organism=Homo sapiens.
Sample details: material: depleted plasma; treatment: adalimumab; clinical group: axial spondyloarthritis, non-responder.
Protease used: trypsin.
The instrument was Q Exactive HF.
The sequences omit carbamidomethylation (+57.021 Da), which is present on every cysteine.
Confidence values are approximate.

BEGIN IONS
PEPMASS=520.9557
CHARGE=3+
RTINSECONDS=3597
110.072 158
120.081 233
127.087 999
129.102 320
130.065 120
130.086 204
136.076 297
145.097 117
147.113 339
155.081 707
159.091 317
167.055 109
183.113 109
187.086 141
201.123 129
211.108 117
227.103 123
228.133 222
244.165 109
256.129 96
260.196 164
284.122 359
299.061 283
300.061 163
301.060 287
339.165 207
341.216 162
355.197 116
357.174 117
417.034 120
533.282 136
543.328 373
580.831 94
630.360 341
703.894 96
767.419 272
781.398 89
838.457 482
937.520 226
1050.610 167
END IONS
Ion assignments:
- imm. H, 110.072
- a2, 127.087
- y1-H2O, 129.102
- y1-NH3, 130.086
- y1, 147.113
- b2, 155.081
- imm. W, 159.091
- int. PE, 227.103
- int. VQ, 228.133
- a3, 256.129
- y2, 260.196
- b3, 284.122
- int. EVQ-H2O, 339.165
- int. VQL, 341.216
- int. EVQ, 357.174
- y4, 543.328
- y10-H2O 2+, 580.831
- y5, 630.360
- y12 2+, 703.894
- y6, 767.419
- y7, 838.457
- y8, 937.520
- y9, 1050.610
Proposed peptide: GPEVQLVAHSPWLK (confidence 99%)
Calculated monoisotopic mass: 1559.8460 Da | Error: -0.5 ppm | Matched intensity: 71% | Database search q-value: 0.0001 | Neutral mass: 1559.845 Da